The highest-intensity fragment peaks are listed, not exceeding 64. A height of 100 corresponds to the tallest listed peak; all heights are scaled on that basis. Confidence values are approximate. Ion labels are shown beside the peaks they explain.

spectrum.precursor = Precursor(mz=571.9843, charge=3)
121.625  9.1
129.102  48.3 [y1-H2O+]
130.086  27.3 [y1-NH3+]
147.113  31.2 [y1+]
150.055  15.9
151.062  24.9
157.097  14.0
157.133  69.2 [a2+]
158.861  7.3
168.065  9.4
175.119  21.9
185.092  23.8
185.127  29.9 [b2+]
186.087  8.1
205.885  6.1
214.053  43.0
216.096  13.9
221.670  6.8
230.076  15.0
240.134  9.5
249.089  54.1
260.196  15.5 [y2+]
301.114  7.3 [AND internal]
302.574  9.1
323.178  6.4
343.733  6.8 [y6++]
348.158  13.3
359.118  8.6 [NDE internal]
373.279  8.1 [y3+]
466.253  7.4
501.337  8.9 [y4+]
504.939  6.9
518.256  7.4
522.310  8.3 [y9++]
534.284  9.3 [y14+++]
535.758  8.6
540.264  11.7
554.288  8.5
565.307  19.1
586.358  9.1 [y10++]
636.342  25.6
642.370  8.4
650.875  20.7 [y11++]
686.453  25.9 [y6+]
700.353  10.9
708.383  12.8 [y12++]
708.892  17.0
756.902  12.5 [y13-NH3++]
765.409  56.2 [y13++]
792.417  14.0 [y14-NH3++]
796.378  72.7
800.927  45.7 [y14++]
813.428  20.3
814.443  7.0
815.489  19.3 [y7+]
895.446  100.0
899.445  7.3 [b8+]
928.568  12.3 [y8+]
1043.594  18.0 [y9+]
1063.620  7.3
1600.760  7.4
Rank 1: LANDEKDLEGKQLLK
Confidence in the match: firm
Calculated monoisotopic mass: 1712.9309 Da | Matched intensity: 45%

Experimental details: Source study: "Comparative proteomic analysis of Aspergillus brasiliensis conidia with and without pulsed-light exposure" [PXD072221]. Sample from Aspergillus brasiliensis CBS 101740. The sample: strain: CBS 101740; material: conidia; treatment: untreated control; dose: 0 J/cm2. The protease used was trypsin. Spectrometer: Q Exactive HF.